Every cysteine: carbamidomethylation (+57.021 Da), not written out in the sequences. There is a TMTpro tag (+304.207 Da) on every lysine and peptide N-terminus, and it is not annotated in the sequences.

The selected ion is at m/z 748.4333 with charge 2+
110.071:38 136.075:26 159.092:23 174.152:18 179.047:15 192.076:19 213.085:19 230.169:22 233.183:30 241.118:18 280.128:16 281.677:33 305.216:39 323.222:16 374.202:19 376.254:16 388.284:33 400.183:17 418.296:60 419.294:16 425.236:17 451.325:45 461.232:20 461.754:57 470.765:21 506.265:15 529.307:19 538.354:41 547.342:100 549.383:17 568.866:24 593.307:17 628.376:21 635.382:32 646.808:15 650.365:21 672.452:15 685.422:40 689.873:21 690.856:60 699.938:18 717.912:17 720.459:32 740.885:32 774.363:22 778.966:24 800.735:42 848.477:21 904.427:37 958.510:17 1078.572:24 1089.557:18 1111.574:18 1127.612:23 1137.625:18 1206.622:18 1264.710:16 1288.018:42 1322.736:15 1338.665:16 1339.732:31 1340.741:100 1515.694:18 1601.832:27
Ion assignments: 451.325 (y1 +K) | 538.354 (y2 +S) | 685.422 (y3 +F) | 848.477 (y4 +Y) | 1078.572 (y6 +ET) | 418.296 (b1 +I) | 547.342 (b2 +E) | 958.510 (b5 +TYF) | 136.075 (imm. Y) | 305.216 (whole tag)
Putative peptide: IETYFSK
ID confidence: 0.99
Mods: only the fixed ones
Calculated monoisotopic mass: 1494.8579 Da
Precursor error: -3.9 ppm
Share of listed intensity explained: 24%
Cleavages seen: 6 of 6
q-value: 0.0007
Source protein: Myelin proteolipid protein (PLP1, P60201)
Residues: 47-53
Organism: Homo sapiens
Precursor neutral mass: 1494.852 Da
Cleavage: one end was not made by the enzyme
Residues the ladder does not order: none

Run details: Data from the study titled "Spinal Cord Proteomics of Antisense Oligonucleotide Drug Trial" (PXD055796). Derived from Homo sapiens. The sample: run type: fraction series; material: spinal cord tissue; extract: high-pH reversed-phase peptide fraction; fraction: 43. Digestion enzyme: trypsin. Data were collected with HCD fragmentation on Orbitrap Astral.